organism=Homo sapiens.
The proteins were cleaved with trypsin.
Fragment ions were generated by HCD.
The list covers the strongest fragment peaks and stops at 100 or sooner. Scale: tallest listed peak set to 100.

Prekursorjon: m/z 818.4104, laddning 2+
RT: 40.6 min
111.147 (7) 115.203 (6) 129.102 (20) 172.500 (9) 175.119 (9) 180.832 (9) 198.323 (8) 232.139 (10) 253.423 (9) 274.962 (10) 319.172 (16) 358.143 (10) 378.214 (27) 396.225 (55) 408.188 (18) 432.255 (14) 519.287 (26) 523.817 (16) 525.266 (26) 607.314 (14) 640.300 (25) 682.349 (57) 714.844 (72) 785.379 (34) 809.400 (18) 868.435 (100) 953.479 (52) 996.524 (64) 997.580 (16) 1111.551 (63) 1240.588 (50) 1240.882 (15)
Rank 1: [Gln->pyro-Glu]-QGKVEDKWYSLSGR [very high]
Mods: cyclisation to pyroglutamate on the N-terminus; Molecular formula: C73H110N20O23; Calculated monoisotopic mass: 1634.8053 Da; Error: +0.6 ppm; Share of listed intensity explained: 63%; From protein: Toll-interacting protein (TOLLIP, Q9H0E2); Position in protein: 144-157; Taxon: Homo sapiens; Observed mass: 1634.806 Da
Peak identities: 868.435: y7, 996.524: y8, 1111.551: y9, 682.349: y6, 396.225: b4, 1240.588: y10, 378.214: b4-H2O, 525.266: b5, 519.287: y5, 640.300: b6, 809.400: precursor-H2O 2+, 319.172: y3, 432.255: y4, 232.139: y2, 175.119: y1